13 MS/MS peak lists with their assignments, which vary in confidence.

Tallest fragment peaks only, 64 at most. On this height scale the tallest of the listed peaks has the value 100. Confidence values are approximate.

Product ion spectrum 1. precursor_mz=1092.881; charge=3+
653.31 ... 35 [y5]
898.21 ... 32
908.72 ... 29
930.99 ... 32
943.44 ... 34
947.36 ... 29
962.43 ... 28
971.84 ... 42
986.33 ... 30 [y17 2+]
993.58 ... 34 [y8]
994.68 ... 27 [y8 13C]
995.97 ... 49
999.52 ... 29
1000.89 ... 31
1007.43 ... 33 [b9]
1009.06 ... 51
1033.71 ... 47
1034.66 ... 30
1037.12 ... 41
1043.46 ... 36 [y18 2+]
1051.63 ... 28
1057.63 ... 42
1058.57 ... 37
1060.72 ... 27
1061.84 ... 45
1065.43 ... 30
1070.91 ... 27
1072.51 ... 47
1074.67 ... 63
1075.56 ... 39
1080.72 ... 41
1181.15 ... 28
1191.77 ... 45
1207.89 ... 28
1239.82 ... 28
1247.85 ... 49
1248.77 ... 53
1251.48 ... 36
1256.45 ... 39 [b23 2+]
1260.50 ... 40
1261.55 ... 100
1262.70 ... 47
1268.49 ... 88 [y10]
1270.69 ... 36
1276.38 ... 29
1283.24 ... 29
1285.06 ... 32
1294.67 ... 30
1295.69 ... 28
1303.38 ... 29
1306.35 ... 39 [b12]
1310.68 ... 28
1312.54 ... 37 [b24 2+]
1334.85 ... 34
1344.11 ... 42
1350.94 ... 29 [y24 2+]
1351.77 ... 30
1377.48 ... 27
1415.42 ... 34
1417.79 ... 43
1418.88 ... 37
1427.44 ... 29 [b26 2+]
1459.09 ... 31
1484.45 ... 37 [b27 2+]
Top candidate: NN(+0.98)LSFIETSALDSTNVETAFQNILTEIYK
Confidence in the match: 0.35
Also possible: N(+0.98)NLSFIETSALDSTNVETAFQNILTEIYK (0.25); NNLSFIETSALDSTN(+0.98)VETAFQNILTEIYK (0.05)

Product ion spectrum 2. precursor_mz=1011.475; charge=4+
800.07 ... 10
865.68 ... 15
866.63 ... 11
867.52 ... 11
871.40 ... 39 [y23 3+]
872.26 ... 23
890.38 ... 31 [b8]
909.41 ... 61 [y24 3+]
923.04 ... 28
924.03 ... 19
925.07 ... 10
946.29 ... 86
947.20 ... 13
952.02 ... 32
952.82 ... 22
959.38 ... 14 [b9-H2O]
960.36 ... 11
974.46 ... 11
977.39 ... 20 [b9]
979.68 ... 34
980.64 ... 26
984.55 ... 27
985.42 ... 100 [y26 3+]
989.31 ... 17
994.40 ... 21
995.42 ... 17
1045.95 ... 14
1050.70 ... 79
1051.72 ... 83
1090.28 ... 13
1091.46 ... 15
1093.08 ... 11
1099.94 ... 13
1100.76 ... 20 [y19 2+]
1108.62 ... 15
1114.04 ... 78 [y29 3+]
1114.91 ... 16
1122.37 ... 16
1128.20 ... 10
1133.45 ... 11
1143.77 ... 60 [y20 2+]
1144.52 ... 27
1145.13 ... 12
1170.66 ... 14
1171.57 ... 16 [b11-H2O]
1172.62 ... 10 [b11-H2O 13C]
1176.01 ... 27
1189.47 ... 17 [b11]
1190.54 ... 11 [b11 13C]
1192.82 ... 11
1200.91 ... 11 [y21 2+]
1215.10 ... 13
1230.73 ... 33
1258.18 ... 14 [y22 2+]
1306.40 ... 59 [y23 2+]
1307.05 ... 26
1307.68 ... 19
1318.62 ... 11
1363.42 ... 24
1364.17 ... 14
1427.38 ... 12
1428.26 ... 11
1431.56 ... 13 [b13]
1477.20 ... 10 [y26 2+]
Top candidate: GDSEEGEWSLVQNPDISVAAIDN(+0.98)GLAFPYKHPDEWR
Confidence in the match: 0.35
Also possible: GDSEEGEWSLVQNPDISVAAIDNGLAFPYKHPDEWR selected as M+1 (0.05); GDSEEGEWSLVQ(+0.98)NPDISVAAIDNGLAFPYKHPDEWR (0.05)

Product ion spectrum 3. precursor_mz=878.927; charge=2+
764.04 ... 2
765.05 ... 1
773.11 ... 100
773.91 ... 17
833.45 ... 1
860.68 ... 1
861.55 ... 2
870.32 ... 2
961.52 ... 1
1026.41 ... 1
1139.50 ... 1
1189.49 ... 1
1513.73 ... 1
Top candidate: AGVNFELSDEQKEYK
Confidence in the match: 0.60

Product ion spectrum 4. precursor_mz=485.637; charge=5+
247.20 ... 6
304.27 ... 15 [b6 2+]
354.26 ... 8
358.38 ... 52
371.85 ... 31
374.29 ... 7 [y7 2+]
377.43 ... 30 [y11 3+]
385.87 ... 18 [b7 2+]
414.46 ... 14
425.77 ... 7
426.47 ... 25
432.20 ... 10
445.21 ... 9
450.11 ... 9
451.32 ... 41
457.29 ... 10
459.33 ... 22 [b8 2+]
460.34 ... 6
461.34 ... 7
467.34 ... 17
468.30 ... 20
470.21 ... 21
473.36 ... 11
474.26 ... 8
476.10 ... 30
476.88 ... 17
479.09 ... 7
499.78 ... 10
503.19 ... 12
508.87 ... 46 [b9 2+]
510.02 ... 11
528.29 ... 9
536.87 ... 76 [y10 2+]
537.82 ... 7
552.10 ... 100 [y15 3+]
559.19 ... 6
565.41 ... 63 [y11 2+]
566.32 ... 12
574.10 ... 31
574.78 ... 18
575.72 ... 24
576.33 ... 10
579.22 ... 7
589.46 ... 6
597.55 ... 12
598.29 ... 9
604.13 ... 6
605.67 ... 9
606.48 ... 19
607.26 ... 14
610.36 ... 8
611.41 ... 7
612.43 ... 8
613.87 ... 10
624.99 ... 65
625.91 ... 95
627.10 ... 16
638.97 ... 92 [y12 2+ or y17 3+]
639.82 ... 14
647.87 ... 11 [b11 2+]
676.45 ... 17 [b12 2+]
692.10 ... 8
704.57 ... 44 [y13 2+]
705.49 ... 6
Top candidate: LHGDSPYFVMFGPDIC(+57.02)GPGTKK selected as M+1
Confidence in the match: 0.90
Modifications: carbamidomethylation on C16; Backbone bonds with an ion: 7 of 21

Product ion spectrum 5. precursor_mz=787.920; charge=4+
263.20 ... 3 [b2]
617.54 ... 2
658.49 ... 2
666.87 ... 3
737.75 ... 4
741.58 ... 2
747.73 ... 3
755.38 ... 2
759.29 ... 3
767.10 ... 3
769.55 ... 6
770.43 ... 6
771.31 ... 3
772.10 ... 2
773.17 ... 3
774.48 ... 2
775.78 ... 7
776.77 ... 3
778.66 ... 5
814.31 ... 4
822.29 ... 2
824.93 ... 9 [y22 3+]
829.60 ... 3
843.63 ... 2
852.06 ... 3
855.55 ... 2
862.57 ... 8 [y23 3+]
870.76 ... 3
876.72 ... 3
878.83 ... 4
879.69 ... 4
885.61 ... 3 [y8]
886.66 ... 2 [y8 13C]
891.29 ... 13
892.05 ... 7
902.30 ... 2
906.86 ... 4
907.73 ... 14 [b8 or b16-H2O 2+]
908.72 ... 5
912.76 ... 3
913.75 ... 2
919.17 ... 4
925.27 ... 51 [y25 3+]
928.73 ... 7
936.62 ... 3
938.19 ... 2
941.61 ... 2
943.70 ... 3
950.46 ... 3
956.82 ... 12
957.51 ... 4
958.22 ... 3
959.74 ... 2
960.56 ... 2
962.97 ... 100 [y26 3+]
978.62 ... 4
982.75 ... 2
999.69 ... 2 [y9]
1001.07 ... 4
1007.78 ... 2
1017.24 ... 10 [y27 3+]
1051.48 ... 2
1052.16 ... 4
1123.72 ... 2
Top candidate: VYITSLETLDN(+0.98)GKPYHVAFNADLNLVIK
Confidence in the match: 0.55
Also possible: VYITSLETLDNGKPYHVAFN(+0.98)ADLNLVIK (0.05)

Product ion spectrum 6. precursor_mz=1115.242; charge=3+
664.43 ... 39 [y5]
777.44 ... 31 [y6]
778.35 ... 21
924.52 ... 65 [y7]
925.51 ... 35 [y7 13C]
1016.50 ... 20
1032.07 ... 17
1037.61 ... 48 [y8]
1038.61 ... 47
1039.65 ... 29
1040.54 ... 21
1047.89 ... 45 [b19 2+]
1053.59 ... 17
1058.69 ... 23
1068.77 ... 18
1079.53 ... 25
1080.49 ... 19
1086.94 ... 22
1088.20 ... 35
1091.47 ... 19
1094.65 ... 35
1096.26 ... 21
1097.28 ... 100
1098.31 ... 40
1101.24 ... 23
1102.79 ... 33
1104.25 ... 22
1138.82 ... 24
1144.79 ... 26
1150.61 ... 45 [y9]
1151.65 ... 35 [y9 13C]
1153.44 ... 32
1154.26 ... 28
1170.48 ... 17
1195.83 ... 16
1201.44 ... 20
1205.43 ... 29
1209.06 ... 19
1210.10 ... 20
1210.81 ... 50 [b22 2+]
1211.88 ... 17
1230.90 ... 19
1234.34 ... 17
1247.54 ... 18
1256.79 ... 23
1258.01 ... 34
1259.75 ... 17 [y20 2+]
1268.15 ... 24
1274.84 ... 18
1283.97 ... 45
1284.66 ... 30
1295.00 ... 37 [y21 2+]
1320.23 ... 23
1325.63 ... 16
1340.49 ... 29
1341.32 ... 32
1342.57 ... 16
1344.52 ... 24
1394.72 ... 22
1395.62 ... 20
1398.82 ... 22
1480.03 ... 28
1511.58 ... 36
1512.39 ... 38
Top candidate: VALTGLTVAEYFRDQ(+0.98)EGQDVLLFIDNIFR
Confidence in the match: 0.35
Also possible: VALTGLTVAEYFRDQEGQ(+0.98)DVLLFIDNIFR (0.35)

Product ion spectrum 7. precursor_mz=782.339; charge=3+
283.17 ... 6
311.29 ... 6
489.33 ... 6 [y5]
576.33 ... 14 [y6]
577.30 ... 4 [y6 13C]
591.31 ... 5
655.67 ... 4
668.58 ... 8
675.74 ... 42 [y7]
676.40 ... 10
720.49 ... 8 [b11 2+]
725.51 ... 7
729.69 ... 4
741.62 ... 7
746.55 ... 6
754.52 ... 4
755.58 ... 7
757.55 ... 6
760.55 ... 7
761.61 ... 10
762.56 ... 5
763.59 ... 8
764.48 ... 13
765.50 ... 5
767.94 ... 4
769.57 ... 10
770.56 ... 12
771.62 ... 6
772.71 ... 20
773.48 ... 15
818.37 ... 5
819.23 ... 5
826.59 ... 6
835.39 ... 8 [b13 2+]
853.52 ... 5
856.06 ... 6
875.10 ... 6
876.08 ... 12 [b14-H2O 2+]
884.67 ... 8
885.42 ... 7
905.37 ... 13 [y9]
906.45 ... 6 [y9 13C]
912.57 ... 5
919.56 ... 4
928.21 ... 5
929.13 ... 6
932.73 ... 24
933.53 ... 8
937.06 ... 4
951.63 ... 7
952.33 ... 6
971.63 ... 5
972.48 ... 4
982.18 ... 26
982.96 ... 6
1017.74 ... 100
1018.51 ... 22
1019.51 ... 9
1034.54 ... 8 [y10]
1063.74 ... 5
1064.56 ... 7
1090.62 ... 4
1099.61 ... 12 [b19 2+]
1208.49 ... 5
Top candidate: YRDDEEEDEEEETVSSLAAK selected as M+1
Confidence in the match: 0.99
Modifications: none; Backbone bonds with an ion: 6 of 19; Species: Magallana gigas

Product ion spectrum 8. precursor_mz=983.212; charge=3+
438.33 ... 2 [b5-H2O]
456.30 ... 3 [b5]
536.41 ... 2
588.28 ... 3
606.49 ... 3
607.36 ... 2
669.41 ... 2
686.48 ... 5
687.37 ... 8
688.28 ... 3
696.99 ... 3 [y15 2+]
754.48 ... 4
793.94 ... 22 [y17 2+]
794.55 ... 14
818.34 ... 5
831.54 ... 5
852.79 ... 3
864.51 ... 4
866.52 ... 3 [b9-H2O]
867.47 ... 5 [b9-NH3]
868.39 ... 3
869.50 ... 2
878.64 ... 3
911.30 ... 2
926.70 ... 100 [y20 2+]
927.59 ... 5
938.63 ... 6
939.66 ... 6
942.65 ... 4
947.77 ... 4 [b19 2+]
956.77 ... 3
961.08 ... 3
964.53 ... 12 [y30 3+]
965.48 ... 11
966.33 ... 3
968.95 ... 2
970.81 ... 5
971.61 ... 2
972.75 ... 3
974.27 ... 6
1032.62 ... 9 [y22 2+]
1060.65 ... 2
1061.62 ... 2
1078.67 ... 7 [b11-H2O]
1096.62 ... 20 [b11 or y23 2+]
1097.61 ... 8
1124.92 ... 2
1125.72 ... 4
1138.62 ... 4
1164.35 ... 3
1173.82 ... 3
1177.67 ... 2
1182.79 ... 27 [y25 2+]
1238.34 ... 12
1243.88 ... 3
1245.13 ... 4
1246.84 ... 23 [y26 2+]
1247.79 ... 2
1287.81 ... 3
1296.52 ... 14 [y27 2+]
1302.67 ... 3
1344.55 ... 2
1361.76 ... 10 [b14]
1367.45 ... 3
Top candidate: GSIVVQN(+0.98)GQVLPPAPPPKLDAAPAAAAAPTK
Confidence in the match: 0.60
Also possible: GSIVVQNGQ(+0.98)VLPPAPPPKLDAAPAAAAAPTK (0.20)
Species: Magallana gigas

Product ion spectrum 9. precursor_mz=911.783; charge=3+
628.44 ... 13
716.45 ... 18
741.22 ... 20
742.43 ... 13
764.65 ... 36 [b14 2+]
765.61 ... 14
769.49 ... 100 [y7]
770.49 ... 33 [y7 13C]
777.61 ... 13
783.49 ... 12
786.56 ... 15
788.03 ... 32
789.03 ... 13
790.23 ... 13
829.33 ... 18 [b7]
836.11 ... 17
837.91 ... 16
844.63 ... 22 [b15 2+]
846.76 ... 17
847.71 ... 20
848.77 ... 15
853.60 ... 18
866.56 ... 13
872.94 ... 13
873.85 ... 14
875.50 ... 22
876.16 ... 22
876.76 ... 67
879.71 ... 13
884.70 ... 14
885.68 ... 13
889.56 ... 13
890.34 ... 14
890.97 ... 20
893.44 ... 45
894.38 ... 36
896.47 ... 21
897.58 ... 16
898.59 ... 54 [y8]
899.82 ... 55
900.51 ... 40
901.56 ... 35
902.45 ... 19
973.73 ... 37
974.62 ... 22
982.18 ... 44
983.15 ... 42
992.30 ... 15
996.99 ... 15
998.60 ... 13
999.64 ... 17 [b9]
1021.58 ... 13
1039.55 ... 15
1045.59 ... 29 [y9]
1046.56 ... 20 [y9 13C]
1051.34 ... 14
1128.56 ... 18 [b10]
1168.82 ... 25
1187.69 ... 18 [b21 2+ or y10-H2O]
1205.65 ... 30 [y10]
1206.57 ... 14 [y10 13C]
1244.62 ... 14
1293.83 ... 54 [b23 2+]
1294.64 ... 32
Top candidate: AYHEQLSVAEITNAC(+57.02)FEPANQLVK selected as M+1
Confidence in the match: 0.70
Also possible: AYHEQLSVAEITN(+0.98)AC(+57.02)FEPANQLVK (0.15)

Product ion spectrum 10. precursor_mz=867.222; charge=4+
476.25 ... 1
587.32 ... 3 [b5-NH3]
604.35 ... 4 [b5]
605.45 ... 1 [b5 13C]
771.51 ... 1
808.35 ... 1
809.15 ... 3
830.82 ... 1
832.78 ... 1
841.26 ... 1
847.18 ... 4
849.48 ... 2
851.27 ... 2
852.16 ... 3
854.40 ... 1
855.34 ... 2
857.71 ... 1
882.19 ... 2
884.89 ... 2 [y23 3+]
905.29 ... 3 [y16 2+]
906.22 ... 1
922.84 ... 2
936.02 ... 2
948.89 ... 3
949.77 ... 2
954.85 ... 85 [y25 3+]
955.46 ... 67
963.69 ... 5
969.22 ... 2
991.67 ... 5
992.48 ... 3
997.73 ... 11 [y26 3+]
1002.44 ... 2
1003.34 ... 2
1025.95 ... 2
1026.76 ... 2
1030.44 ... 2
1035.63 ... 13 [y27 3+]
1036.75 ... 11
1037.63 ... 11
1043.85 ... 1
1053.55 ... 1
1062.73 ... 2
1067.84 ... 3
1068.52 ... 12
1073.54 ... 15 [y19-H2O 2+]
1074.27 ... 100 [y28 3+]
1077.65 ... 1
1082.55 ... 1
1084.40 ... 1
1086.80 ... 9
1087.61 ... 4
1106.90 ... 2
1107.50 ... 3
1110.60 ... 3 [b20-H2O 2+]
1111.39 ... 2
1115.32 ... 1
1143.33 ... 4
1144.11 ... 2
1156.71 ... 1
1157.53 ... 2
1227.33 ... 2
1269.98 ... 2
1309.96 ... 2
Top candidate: FVDNQPLLN(+0.98)LFLNKPIGILSLLDEETHFPK
Confidence in the match: 0.40
Also possible: FVDNQPLLNLFLN(+0.98)KPIGILSLLDEETHFPK (0.25); FVDNQ(+0.98)PLLNLFLNKPIGILSLLDEETHFPK (0.10); FVDNQPLLNLFLNKPIGILSLLDEETHFPK selected as M+1 (0.05)

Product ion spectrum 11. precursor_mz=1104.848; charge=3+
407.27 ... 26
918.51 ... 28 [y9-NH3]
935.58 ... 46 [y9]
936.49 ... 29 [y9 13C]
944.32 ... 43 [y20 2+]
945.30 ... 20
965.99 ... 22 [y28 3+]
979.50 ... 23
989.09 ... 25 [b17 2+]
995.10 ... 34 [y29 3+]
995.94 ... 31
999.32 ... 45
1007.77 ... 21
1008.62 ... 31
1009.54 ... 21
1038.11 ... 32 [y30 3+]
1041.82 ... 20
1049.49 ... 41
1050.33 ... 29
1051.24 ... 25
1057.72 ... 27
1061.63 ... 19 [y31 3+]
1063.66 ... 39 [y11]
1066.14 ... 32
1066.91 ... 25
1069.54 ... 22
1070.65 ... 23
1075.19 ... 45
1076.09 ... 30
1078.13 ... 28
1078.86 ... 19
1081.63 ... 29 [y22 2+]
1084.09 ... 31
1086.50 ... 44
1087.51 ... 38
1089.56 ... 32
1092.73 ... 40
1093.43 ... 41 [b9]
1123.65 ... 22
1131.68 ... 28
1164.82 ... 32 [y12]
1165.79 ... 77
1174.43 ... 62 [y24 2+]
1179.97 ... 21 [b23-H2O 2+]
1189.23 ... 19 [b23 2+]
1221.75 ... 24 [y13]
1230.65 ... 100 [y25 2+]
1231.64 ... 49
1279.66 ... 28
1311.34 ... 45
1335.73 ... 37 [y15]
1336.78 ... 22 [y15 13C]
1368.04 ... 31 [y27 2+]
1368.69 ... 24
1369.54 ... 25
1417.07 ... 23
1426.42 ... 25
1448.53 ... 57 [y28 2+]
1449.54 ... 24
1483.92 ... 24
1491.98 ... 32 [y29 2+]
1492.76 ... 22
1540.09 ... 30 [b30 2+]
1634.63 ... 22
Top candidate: EAESC(+57.02)DC(+57.02)IQGFQLTHSLGGGTGAGM(+15.99)GTLLISK selected as M+1
Confidence in the match: 0.75
Also possible: EAESC(+57.02)DC(+57.02)IQGFQ(+0.98)LTHSLGGGTGAGM(+15.99)GTLLISK (0.05)

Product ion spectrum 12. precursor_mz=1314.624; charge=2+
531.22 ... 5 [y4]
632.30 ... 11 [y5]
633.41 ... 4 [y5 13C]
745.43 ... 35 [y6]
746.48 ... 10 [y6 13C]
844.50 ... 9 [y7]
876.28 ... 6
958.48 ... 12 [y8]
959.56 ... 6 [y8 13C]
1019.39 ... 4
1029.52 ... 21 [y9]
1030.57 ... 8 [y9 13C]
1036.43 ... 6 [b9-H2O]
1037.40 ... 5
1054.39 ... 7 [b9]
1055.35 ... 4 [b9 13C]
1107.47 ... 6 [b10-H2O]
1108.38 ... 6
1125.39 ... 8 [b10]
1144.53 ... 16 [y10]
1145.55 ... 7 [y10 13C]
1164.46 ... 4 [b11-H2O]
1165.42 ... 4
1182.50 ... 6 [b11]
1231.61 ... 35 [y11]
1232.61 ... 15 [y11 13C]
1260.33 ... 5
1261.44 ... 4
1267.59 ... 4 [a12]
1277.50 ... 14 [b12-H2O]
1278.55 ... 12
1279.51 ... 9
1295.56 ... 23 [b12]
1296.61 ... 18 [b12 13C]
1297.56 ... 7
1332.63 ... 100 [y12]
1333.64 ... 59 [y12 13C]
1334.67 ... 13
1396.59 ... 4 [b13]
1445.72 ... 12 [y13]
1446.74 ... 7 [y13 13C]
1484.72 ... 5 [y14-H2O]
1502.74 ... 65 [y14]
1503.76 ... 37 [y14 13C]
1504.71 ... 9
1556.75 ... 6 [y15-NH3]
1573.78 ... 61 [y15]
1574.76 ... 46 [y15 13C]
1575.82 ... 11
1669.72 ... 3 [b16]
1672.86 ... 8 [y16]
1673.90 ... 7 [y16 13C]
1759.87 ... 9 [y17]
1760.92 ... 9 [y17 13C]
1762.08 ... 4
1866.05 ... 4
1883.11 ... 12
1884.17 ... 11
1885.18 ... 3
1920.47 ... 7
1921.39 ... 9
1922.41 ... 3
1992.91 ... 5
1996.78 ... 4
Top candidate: LYNDMAC(+57.02)SVAGITSDANVLTNELR selected as M+1
Confidence in the match: 0.90
Modifications: carbamidomethylation on C7; Backbone bonds with an ion: 14 of 23; Species: Magallana gigas

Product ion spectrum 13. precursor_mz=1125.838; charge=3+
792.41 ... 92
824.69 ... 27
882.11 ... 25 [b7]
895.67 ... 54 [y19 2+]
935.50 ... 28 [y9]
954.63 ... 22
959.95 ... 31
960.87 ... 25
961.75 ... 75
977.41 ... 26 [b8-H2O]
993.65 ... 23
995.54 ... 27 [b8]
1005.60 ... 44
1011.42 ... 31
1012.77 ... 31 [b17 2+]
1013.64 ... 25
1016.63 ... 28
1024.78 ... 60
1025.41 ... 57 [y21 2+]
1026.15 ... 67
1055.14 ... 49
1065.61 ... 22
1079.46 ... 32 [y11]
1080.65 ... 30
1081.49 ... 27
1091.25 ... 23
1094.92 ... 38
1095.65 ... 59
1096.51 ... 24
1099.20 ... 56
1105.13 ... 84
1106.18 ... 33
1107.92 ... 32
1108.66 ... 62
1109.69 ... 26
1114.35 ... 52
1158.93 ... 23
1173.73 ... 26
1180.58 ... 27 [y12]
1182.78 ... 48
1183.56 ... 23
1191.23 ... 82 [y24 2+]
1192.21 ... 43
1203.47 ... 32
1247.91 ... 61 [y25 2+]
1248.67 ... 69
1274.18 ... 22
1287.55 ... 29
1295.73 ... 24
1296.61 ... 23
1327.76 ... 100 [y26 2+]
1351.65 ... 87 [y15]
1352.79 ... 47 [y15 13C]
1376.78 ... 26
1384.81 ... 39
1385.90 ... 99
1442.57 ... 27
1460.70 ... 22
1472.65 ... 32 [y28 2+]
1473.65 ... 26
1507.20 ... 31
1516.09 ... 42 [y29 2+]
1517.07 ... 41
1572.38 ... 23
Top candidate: ESESC(+71.04)DC(+57.02)LQGFQMTHSLGGGTGSGM(+15.99)GTLLISK
Confidence in the match: 0.35

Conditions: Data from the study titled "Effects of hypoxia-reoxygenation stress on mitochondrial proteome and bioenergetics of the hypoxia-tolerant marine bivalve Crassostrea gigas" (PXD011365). Organism(s): Magallana gigas. The proteins had been digested by trypsin. Low-resolution MS/MS; allow 0.5 m/z on fragment masses.